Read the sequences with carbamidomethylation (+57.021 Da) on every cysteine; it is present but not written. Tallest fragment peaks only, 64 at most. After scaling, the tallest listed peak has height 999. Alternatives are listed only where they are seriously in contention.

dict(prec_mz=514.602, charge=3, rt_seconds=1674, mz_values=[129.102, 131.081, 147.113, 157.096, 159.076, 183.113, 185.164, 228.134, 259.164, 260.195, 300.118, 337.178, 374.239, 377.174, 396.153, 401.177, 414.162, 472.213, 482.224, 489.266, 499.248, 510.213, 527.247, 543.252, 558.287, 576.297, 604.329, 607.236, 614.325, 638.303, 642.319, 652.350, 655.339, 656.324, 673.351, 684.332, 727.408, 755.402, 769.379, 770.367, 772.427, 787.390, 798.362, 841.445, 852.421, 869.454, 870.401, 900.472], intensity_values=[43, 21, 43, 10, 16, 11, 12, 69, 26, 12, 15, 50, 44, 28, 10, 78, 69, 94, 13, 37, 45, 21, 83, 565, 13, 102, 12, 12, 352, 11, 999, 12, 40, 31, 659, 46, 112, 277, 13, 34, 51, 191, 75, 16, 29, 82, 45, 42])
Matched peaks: 147.113 is y1 | 260.195 is y2 | 374.239 is y3 | 489.266 is y4 | 576.297 is y5 | 673.351 is y6 | 337.178 is y6^2 | 787.390 is y7 | 900.472 is y8 | 401.177 is b3 | 472.213 is b4 | 543.252 is b5 | 642.319 is b6 | 755.402 is b7 | 129.102 is y1-18 | 558.287 is y5-18 | 655.339 is y6-18 | 656.324 is y6-17 | 769.379 is y7-18 | 770.367 is y7-17 | 852.421 is b8-17 | 614.325 is a6 | 727.408 is a7 | 228.134 is int. LN | 300.118 is int. PSD | 414.162 is int. NPSD | 527.247 is int. PSDNL
Peptide call: REDAAVLNPSDNLK
Conf.: 0.99
Theoretical neutral mass: 1540.7845 Da | Bonds covered: 11 of 13 | From protein: Uncharacterized protein (SMACR_06414, A0A8S8ZIA6) | Protein positions: 172-185 | Residues whose order the peaks leave open: R1-D3

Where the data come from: The sample derives from Sordaria macrospora. Conditions of this sample: strain: R19027 (wild type); genotype: wild type; genome: PRJNA391581; material: mycelium; time: 7 days; medium: BMM liquid medium; method: trypsin digestion, pH 8. The protease used was trypsin.